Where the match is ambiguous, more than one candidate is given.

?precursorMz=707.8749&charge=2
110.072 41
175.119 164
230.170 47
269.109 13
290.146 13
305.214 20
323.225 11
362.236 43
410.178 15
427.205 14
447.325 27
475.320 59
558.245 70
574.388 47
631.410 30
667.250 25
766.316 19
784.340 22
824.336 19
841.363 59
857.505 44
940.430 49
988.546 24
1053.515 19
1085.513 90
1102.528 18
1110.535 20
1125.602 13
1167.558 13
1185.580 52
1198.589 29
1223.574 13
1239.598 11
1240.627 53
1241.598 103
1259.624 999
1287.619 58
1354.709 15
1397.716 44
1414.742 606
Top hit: [TMTpro]-GIVGPEMHDR
Posterior probability: 99%
Modified residues: a TMTpro tag on the N-terminus
Precursor error: -0.5 ppm
Cleavages seen: 8 of 9
Neutral mass: 1413.735 Da
Residues whose order the peaks leave open: P5-E6
Fragment ions: 175.119: y1, 290.146: y2, 427.205: y3, 558.245: y4, 784.340: y6, 841.363: y7, 940.430: y8, 1053.515: y9, 362.236: b1, 475.320: b2, 574.388: b3, 631.410: b4, 857.505: b6, 988.546: b7, 1125.602: b8, 1240.627: b9, 410.178: y3-NH3, 824.336: y7-NH3, 447.325: a2, 1414.742: prec, 110.072: imm H, 305.214: cleaved tag

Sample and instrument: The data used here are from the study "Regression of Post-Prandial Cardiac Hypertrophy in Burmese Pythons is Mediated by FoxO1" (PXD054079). The sample comes from Python bivittatus. Conditions of this sample: material: heart ventricle tissue; mixed: pooled feeding timepoints (TMT multiplex). The digestion used trypsin. Measurements were performed with Q Exactive HF-X as the instrument. These are deconvoluted peaks, so an ion of higher charge, the precursor included, can appear at its 1+ m/z.